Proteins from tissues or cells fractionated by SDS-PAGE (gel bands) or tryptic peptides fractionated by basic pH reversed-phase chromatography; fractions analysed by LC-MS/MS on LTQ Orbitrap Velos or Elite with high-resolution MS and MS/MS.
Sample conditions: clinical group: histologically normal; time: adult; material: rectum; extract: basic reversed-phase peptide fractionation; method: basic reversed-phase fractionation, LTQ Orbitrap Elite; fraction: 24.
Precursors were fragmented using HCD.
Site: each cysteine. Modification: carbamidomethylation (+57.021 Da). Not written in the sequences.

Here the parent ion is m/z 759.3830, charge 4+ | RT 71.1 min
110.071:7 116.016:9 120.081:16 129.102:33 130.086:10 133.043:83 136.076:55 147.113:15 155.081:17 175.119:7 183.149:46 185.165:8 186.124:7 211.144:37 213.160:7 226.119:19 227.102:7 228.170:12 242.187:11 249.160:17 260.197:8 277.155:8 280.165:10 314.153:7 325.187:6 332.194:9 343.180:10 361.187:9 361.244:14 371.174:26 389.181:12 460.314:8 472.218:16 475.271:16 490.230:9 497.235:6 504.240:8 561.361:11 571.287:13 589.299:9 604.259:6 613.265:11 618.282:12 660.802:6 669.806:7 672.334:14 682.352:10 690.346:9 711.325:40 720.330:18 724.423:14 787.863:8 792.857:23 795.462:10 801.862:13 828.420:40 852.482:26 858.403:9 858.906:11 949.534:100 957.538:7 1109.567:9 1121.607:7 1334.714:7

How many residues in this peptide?
A total of 27 residues.

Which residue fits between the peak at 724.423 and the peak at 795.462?
The difference is 71.039, which corresponds to alanine (A), residue mass 71.037.

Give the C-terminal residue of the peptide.
Lysine, K.

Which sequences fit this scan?
YIQDHGDGTHTITYIPLCPGAYTVTIK
Match probability: 0.99

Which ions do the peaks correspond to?
949.534 = y9; 133.043 = immonium C(cam); 136.076 = immonium Y; 183.149 = IP-CO internal; 711.325 = b13-H2O++; 211.144 = IP internal; 129.102 = y1-H2O; 852.482 = y8; 371.174 = PLC internal; 792.857 = b14-H2O++; 226.119 = PGA internal; 720.330 = b13++; 249.160 = a2; 155.081 = PG internal; 475.271 = y9++; 147.113 = y1; 361.244 = y3; 724.423 = y6; 801.862 = b14++; 389.181 = PGAY internal; 561.361 = y5; 858.906 = b15++ isotope; 613.265 = b11++; 242.187 = y2-H2O; 795.462 = y7; 130.086 = y1-NH3; 490.230 = PGAYT internal; 589.299 = PGAYTV internal; 1109.567 = y10; 690.346 = y25++++; 858.403 = b15++; 260.197 = y2; 460.314 = y4; 277.155 = b2; 110.071 = immonium H; 669.806 = b12++; 660.802 = b12-H2O++; 604.259 = b11-H2O++